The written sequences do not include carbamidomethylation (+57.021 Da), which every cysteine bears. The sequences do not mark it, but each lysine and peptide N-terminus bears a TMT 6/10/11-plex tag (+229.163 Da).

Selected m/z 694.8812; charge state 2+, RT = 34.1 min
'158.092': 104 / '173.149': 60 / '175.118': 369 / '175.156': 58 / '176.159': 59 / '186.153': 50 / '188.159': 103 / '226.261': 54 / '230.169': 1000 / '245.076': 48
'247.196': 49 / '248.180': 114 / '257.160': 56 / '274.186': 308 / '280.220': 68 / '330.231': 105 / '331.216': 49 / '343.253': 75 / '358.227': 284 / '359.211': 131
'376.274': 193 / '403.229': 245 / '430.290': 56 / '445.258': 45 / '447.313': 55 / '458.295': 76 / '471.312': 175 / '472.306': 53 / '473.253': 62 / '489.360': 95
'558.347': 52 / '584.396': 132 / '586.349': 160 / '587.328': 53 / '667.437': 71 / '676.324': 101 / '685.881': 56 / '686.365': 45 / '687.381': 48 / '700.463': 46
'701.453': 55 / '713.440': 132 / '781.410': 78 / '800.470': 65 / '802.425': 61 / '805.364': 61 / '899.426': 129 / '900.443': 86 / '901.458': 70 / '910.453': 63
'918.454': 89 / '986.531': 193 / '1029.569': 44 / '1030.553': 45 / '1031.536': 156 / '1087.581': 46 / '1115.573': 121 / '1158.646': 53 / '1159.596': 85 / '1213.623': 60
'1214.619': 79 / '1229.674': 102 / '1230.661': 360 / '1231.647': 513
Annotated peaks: y1 +R 175.118, y2 +V 274.186, y3 +E 403.229, y6 +SAD 676.324, y7 +E 805.364, y8 +I 918.454, y9 +L 1031.536, b1 +Q 358.227, b2 +L 471.312, b3 +I 584.396, b4 +E 713.440, b5 +S 800.470, b7 +AD 986.531, b8 +E 1115.573, y1-NH3 158.092, y2-NH3 257.160, y8-H2O 900.443, a1 330.231, a8 1087.581, parent-H2O++ 685.881, parent-NH3++ 686.365, whole tag 230.169
Rank 1: QLIESADEVR - 0.99
Modifications: only the fixed ones; Precursor mass error: -2.3 ppm; Matched intensity: 51%; Species: Homo sapiens; Observed mass: 1387.748 Da

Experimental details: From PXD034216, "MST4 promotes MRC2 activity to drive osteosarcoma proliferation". The sample derives from Homo sapiens. Sample conditions: strain: SaOS-2; material: osteosarcoma cells; tmt mix: MST4 overexpression and empty vector control, three replicates each. Proteins were subjected to digestion with trypsin. These are HCD spectra acquired on Orbitrap Fusion.